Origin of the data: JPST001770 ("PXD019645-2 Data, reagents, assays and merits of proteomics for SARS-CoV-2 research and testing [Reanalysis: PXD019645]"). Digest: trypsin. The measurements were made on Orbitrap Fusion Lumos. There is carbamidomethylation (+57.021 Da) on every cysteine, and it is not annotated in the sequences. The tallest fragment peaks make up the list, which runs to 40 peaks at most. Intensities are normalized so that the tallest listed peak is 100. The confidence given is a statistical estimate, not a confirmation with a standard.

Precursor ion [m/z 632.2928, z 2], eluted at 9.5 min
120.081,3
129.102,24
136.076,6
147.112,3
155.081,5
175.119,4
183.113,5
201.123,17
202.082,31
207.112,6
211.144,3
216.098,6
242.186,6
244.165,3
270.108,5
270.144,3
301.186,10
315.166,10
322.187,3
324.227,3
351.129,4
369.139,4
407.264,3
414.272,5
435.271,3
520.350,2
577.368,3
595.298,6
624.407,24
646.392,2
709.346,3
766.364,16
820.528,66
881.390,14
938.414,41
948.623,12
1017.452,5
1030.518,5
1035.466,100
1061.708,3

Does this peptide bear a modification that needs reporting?
The answer is no.

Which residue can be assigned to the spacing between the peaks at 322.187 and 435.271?
They sit 113.084 apart, and that matches leucine or isoleucine (L/I) (residue mass 113.084).

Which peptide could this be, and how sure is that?
EVPGDGNCLFR
Certainty: 0.99

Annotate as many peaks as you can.
175.119 -> y1, 322.187 -> y2, 435.271 -> y3, 595.298 -> y4, 709.346 -> y5, 766.364 -> y6, 881.390 -> y7, 938.414 -> y8, 1035.466 -> y9, 1017.452 -> y9-H2O, 201.123 -> a2, 155.081 -> int PG, 270.108 -> int PGD, 120.081 -> F immonium

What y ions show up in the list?
y1, y2, y3, y4, y5, y6, y7, y8 and y9.

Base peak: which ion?
What appears at m/z 1035.466 is y9, namely the last 9 residues (PGDGNCLFR), charge 1+.